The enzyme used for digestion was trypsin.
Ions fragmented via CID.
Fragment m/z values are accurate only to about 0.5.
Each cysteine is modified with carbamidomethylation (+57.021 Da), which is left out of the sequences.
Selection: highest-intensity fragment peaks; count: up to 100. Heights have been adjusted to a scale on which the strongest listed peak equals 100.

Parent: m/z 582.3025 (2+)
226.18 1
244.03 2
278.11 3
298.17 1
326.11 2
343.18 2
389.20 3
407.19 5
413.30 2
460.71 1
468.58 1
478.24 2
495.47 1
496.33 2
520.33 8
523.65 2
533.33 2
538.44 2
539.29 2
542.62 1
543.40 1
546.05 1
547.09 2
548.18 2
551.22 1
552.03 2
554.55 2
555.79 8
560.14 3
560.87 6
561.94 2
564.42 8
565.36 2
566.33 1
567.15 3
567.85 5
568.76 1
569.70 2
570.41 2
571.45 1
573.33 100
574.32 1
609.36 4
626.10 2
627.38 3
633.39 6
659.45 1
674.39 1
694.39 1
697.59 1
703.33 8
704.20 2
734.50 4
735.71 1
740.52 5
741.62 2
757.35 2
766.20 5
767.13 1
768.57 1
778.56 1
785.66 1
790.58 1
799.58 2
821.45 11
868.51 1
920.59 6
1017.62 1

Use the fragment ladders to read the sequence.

Neutral mass 1162.590 Da (precursor m/z 582.3025, 2+).

Here is the y series, read from the C-terminus and starting from water plus a proton (19.018):
y2 278.11: +259.09 = a gap that may be C(+57.02) + V, or K/Q + M (this step gives no order)
y3 407.19: +129.08 = E
y4 520.33: +113.14 = L/I
y5 633.39: +113.06 = L/I
y6 734.50: +101.11 = T
y7 821.45: +86.95 = S
y8 920.59: +99.14 = V
Final y -> MH+: 243.01 = a gap that may be D + K/Q, or E + N, or G + W, or R + S (this step gives no order)

These singly charged ions give only part of the sequence: [gap 243.01]VSTLLE[gap 259.09]. Any L could be I.

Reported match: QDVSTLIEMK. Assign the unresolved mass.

- QD: calculated 243.086, observed 243.01
- MK: calculated 259.135, observed 259.09
The whole peptide comes to 1162.590 Da, against 1162.590 measured.

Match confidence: 0.99
Assignments:
y2: 278.11
y3: 407.19
y4: 520.33
y5: 633.39
y6: 734.50
y7: 821.45
y8: 920.59
y3-H2O: 389.20
b6-NH3: 627.38
b7-NH3: 740.52
precursor-H2O++: 573.33
b7-NH3 isotope: 741.62